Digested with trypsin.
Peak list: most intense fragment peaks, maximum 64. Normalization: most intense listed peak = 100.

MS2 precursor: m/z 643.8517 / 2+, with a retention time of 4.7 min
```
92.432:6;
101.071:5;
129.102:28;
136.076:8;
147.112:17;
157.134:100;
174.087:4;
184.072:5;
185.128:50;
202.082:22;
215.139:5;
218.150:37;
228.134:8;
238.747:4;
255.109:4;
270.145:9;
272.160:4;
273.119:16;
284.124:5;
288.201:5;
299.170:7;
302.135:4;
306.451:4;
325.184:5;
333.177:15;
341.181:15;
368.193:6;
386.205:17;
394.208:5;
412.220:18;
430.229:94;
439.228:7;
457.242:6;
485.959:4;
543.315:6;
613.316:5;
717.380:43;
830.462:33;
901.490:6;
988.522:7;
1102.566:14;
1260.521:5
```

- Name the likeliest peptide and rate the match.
  AINSAISSLPN(+0.98)AK
Estimated confidence: secure

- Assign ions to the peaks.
    147.112 y1
  218.150 y2
  333.177 y3
  430.229 y4
  543.315 y5
  717.380 y7
  830.462 y8
  901.490 y9
  988.522 y10
  1102.566 y11
  185.128 b2
  299.170 b3
  386.205 b4
  457.242 b5
  129.102 y1-H2O
  412.220 y4-H2O
  613.316 y6-NH3
  368.193 b4-H2O
  439.228 b5-H2O
  157.134 a2
  174.087 internal-NS-CO
  184.072 internal-NS-H2O
  202.082 internal-NS
  228.134 internal-IN
  255.109 internal-NSA-H2O
  272.160 internal-SAI
  273.119 internal-NSA
  284.124 internal-PN(+0.98)A

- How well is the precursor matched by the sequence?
  Calculation gives m/z 643.8512, hence an error of +0.8 ppm.

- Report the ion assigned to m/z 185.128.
  The identity of the m/z 185.128 peak is b2: the first 2 residues (AI), charge 1+.

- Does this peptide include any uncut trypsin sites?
  Zero.

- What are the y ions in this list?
  y1, y2, y3, y4, y5, y7, y8, y9, y10 and y11.